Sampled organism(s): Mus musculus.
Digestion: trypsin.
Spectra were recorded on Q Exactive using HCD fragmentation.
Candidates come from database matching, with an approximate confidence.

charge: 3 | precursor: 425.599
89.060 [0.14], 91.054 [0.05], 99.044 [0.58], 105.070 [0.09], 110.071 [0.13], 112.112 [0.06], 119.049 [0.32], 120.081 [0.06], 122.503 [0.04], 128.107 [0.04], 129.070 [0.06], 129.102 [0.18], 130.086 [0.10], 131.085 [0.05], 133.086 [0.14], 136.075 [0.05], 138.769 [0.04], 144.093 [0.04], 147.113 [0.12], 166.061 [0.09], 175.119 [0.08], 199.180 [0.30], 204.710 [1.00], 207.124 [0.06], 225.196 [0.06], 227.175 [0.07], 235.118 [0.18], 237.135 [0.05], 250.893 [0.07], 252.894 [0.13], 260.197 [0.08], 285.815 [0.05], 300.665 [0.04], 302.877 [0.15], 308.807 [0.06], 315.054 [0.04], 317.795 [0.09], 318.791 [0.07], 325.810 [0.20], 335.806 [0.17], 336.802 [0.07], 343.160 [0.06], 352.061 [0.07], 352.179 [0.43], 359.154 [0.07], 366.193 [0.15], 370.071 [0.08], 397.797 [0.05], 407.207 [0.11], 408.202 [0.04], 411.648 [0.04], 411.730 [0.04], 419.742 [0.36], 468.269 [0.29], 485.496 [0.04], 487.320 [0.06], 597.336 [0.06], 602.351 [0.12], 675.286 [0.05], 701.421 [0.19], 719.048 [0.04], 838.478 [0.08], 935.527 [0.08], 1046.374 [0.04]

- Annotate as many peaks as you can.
  147.11 y1 | 260.20 y2 | 487.32 y4 | 602.35 y5 | 701.42 y6 | 838.48 y7 | 419.74 y7++ | 935.53 y8 | 468.27 y8++ | 227.18 b2 | 129.10 y1-H2O | 130.09 y1-NH3 | 199.18 a2 | 343.16 DVQ internal | 110.07 H immonium

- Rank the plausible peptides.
  LILPHVDVQLK
Probability: 99%

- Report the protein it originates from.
  Isocitrate dehydrogenase [NADP], mitochondrial (Idh2, P54071), residues 70 to 80.

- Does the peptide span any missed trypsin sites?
  None were missed.

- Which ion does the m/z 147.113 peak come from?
  The ion y1 gives the peak at m/z 147.113; it corresponds to the last residue (K), charge 1+.

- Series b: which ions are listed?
  b2.